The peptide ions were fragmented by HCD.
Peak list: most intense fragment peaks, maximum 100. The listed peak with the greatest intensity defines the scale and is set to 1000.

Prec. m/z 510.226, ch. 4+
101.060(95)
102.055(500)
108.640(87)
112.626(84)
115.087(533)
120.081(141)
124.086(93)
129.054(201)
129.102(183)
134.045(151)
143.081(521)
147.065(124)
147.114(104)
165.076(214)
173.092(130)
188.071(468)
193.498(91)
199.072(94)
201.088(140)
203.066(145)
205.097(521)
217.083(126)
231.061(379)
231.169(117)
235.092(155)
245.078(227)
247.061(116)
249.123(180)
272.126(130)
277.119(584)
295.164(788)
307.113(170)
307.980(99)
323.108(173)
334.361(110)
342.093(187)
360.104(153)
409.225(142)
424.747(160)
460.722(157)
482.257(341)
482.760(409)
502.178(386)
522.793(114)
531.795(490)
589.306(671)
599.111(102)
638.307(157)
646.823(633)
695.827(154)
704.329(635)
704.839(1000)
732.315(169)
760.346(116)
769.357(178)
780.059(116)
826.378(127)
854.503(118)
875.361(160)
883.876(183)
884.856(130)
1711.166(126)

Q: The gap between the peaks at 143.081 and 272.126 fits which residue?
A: The residue mass of glutamate (E) is 129.043, which matches the gap of 129.045.

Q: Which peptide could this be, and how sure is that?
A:
- AAEDDEDDDVDTKKQKTD, secure

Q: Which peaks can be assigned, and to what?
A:
- y10++, 589.306
- y12++, 704.329
- y11++, 646.823
- a2+, 115.087
- b2+, 143.081
- imm(E), 102.055
- y9++, 531.795
- y8++ M+1, 482.760
- b5+, 502.178
- y8++, 482.257
- int EDD-H2O, 342.093
- y15++, 883.876
- y7++, 424.747
- y15-NH3++, 875.361
- y11-NH3++, 638.307
- y2+, 235.092
- y12-NH3++, 695.827
- int EDD, 360.104
- y1+, 134.045
- b3+, 272.126
- y3-H2O++, 173.092
- y14++, 826.378
- y2-H2O+, 217.083
- y13-NH3++, 760.346
- y9-H2O++, 522.793

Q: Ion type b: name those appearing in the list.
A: b2, b3 and b5.

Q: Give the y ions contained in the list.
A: y1, y2, y7, y8, y9, y10, y11, y12, y14 and y15.